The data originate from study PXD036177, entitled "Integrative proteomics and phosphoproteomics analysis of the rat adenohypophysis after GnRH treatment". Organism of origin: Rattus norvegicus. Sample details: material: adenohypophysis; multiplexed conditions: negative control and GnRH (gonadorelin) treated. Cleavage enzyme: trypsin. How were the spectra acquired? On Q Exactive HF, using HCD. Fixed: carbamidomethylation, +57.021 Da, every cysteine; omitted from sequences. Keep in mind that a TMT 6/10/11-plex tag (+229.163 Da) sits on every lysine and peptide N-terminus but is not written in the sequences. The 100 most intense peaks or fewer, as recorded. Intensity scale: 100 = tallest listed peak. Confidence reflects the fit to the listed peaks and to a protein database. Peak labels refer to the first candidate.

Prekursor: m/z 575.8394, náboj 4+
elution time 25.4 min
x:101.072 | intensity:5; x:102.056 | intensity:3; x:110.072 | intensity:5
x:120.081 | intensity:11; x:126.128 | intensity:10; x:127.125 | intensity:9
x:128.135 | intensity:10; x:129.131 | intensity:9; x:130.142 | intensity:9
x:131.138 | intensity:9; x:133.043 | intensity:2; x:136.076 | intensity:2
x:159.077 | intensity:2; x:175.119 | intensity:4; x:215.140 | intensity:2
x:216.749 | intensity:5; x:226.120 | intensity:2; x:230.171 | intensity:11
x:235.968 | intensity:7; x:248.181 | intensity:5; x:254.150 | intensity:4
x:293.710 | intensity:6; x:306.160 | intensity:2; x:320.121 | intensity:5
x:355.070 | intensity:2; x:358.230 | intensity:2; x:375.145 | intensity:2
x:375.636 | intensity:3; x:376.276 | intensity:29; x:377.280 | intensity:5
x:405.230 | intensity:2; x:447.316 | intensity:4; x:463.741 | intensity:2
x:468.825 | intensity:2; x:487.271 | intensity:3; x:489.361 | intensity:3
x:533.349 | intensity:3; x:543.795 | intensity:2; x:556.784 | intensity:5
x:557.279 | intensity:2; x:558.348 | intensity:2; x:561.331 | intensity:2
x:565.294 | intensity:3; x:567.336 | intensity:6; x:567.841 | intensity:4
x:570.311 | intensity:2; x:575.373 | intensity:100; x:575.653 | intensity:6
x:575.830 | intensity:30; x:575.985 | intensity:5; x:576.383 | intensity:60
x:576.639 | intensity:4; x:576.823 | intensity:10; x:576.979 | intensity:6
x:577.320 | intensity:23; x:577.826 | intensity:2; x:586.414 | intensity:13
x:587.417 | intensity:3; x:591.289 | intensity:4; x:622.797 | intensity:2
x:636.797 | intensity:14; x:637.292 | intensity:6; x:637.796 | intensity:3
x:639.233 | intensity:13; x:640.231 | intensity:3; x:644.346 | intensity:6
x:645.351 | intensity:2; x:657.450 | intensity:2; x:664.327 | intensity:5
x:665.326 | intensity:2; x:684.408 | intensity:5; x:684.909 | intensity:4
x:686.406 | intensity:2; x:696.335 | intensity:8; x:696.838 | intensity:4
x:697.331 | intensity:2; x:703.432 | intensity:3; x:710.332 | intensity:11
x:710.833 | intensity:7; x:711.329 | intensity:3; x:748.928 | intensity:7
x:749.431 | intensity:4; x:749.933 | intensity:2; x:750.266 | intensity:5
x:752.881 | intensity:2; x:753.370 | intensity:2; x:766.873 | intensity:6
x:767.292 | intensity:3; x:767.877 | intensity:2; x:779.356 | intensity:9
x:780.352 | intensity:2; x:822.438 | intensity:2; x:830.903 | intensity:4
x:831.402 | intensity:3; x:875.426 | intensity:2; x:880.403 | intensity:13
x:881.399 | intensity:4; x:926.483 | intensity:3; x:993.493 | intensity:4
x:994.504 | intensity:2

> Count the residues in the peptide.
14 residues long.

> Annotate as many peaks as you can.
| m/z | ion |
|---|---|
| 376.276 | y1 |
| 489.361 | y2 |
| 586.414 | y3 |
| 293.710 | y3(2+) |
| 657.450 | y4 |
| 468.825 | b4(2+) |
| 533.349 | b5(2+) |
| 684.408 | b8(2+) |
| 748.928 | b9(2+) |
| 102.056 | immonium E |
| 110.072 | immonium H |
| 230.171 | cleaved tag |
| 126.128 | tag reporter |
| 127.125 | tag reporter |
| 128.135 | tag reporter |
| 129.131 | tag reporter |
| 130.142 | tag reporter |
| 131.138 | tag reporter |
| 377.280 | y1 isotope |
| 587.417 | y3 isotope |
| 684.909 | b8(2+) isotope |
| 749.431 | b9(2+) isotope |
| 749.933 | b9(2+) 2nd isotope |

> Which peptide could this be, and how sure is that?
KHLVESTNEM[Oxidation]APLK
Posterior probability: 0.99

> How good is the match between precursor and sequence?
Theoretical m/z 575.8367; mass error +4.6 ppm.

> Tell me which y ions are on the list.
y1, y2, y3 and y4.

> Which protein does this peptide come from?
UDP-glucose:glycoprotein glucosyltransferase 1 (Uggt1, Q9JLA3), residues 306 to 319 (shared; other genes: 1).

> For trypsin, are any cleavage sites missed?
1 missed: after K1.